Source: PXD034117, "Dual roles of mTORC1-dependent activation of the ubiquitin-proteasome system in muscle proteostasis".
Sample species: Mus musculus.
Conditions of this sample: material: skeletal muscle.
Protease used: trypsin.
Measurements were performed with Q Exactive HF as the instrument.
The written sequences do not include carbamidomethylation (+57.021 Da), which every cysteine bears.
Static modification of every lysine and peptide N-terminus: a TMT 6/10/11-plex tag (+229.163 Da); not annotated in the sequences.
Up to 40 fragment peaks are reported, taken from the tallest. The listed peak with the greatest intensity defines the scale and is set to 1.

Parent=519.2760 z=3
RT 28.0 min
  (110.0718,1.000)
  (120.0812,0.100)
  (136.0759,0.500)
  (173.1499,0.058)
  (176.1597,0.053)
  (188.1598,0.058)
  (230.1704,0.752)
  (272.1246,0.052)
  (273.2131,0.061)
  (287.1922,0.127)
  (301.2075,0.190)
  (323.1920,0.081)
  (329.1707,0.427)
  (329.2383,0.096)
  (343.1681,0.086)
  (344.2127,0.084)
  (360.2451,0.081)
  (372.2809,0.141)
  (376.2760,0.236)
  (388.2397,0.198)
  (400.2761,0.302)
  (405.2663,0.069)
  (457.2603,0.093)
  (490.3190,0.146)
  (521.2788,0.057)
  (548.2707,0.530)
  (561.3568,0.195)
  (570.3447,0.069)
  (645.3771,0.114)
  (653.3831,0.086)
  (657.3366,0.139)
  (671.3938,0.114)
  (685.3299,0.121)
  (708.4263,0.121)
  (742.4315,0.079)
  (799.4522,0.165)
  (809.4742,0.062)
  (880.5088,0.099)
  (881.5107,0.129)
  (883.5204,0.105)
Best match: GTCHYFANK, 99%
Matched intensity: 60%
Identified fragments:
| m/z | ion |
|---|---|
| 376.28 | y(1)+ |
| 490.32 | y(2)+ |
| 561.36 | y(3)+ |
| 708.43 | y(4)+ |
| 287.19 | b(1)+ |
| 388.24 | b(2)+ |
| 548.27 | b(3)+ |
| 685.33 | b(4)+ |
| 343.17 | b(4)++ |
| 360.25 | a(2)+ |
| 657.34 | a(4)+ |
| 110.07 | immonium H |
| 120.08 | immonium F |
| 136.08 | immonium Y |
| 230.17 | intact tag |